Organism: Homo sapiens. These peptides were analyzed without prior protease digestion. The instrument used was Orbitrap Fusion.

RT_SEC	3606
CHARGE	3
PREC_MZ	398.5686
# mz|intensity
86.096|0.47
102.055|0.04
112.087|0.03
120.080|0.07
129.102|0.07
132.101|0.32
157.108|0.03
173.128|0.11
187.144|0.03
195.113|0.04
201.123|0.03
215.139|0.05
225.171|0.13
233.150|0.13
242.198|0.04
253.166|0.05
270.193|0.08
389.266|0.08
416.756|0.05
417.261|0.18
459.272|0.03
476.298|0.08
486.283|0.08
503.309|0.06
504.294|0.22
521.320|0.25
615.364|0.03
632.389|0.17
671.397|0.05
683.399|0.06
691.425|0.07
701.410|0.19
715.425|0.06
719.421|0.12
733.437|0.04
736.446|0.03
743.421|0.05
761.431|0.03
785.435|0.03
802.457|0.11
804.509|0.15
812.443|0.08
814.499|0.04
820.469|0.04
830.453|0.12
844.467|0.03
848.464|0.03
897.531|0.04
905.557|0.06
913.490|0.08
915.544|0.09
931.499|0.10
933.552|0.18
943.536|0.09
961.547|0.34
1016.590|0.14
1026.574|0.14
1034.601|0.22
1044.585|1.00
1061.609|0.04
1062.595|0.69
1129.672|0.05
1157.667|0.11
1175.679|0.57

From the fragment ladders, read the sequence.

With m/z 398.5686 and charge 3+, the precursor has a neutral mass of 1192.684 Da.

Series: b; read from: N-terminus; start: a proton (1.007):
b2 270.193: +269.186 = a gap that fits L/I + R (order open)
b3 417.261: +147.068 = F
b4 504.294: +87.033 = S
b5 632.389: +128.095 = K
b6 719.421: +87.032 = S
b8 961.547: +242.126 = a gap that fits E + L/I, or K + N (order open)
b9 1062.595: +101.048 = T
End of the b ladder to MH+ - H2O: 113.09 = L/I

Together the steps give [gap 269.186]FSKS[gap 242.126]TL, with each open stretch written as its mass. Read L as L or I.

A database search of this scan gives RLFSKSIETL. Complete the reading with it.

The gap of 269.186 is RL, calculated 269.185.
The gap of 242.126 is IE, calculated 242.127.
The whole peptide comes to 1192.682 Da, against 1192.684 measured.

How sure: 99%
Identified fragments:
86.096 immonium L/I
102.055 immonium E
112.087 immonium R-NH3
120.080 immonium F
132.101 y(1)+
173.128 SI-CO internal
201.123 SI internal
215.139 y(2)-H2O+
233.150 y(2)+
242.198 a(2)+
253.166 b(2)-NH3+
270.193 b(2)+
389.266 a(3)+
416.756 b(7)++
417.261 b(3)+
476.298 a(4)+
486.283 b(4)-H2O+
504.294 b(4)+
615.364 b(5)-NH3+
632.389 b(5)+
691.425 a(6)+
701.410 b(6)-H2O+
719.421 b(6)+
814.499 b(7)-H2O+
933.552 a(8)+
943.536 b(8)-H2O+
961.547 b(8)+
1034.601 a(9)+
1044.585 b(9)-H2O+
1062.595 b(9)+